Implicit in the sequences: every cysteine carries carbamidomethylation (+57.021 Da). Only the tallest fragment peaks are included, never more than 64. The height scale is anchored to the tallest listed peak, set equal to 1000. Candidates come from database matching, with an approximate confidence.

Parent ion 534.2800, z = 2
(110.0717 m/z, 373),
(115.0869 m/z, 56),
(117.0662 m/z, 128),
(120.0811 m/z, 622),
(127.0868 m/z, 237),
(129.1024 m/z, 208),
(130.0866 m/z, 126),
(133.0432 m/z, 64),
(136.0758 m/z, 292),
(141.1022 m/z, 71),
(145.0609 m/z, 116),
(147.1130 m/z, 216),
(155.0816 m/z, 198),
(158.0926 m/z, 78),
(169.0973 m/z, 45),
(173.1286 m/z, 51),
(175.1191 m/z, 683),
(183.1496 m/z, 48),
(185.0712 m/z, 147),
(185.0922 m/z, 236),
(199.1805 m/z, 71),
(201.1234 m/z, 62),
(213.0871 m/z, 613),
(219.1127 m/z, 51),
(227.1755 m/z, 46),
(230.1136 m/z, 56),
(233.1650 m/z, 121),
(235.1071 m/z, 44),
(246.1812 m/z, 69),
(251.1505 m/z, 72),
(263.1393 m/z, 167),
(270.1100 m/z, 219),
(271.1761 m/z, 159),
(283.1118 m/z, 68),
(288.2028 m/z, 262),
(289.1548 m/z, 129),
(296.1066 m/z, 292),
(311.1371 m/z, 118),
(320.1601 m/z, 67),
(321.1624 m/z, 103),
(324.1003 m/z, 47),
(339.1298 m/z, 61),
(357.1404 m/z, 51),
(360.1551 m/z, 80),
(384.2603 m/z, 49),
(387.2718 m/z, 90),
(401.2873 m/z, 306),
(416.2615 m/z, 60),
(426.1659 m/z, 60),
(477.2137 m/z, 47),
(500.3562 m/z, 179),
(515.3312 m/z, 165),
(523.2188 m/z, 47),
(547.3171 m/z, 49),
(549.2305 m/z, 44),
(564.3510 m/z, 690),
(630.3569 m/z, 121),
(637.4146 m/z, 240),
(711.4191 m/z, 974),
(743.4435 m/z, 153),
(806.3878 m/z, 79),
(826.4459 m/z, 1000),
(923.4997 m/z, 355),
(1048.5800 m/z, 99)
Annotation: y1 +R = 175.1191, y2 +I = 288.2028, y3 +I = 401.2873, y4 +Y = 564.3510, y5 +F = 711.4191, y6 +D = 826.4459, y7 +P = 923.4997, b2 +SG = 145.0609, b4 +PD = 357.1404, y1-17 = 158.0926, y2-17 = 271.1761, y3-17 = 384.2603, b4-18 = 339.1298, a2 = 117.0662, int(GP-28) = 127.0868, int(GP) = 155.0816, int(PD-28) = 185.0922, int(II-28) = 199.1805, int(PD) = 213.0871, int(II) = 227.1755, int(GPD) = 270.1100, int(FY) = 311.1371, int(PDF) = 360.1551, int(DFY) = 426.1659, int(PDFY) = 523.2188, imm F = 120.0811, imm Y = 136.0758
Peptide call: SGPDFYIIR
Est. probability: 0.99
Close rivals: n/a
Mods: none | Chemical formula: C50H74N12O14 | Bond coverage: 7 of 8 | Residues the ladder does not order: S1-G2

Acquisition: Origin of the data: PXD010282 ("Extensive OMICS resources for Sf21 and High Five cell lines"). Organisms in this study: Spodoptera frugiperda and Trichoplusia ni. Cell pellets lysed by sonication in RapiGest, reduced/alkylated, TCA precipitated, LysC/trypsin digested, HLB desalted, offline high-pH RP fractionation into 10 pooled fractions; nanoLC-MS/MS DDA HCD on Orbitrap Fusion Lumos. Sample conditions: strain: Sf21; material: cells; extract: tryptic peptides, high pH reversed-phase prefractionated; method: MaxQuant Andromeda peak list, HCD FTMS. Cleaved with trypsin. These are deconvoluted peaks, so an ion of higher charge, the precursor included, can appear at its 1+ m/z.